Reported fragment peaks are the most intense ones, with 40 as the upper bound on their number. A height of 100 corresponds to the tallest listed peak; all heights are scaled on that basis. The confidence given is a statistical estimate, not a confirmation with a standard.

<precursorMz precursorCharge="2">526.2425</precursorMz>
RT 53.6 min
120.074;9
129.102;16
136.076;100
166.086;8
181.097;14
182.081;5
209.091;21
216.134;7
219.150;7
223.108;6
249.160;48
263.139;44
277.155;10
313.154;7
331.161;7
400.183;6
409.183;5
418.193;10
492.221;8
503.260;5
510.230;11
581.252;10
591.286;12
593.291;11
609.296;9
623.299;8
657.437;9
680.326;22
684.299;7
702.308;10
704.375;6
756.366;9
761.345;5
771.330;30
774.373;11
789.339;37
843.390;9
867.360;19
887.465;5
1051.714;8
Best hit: [-17.0265]-QPYSKDSPF (firm, 99%)
PTMs: cyclisation to pyroglutamate on the N-terminus
Chemical formula: C49H66N10O16
Error: +4.4 ppm
Share of listed intensity explained: 58%
Bond coverage: 6 of 8
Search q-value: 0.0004
Residues whose order the peaks leave open: Q1-P2, K5-D6
Peak annotations: {"166.086": "y1", "263.139": "y2", "593.291": "y5", "680.326": "y6", "843.390": "y7", "209.091": "b2", "702.308": "b6", "789.339": "b7", "684.299": "b6-H2O", "771.330": "b7-H2O", "181.097": "a2", "761.345": "a7", "216.134": "internal-SK", "331.161": "internal-SKD", "418.193": "internal-SKDS", "136.076": "immonium Y"}

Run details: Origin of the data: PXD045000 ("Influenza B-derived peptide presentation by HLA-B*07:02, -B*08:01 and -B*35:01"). The origin of the sample is Homo sapiens. The peptides went into the measurement without being digested by a protease. Data acquired on Q Exactive.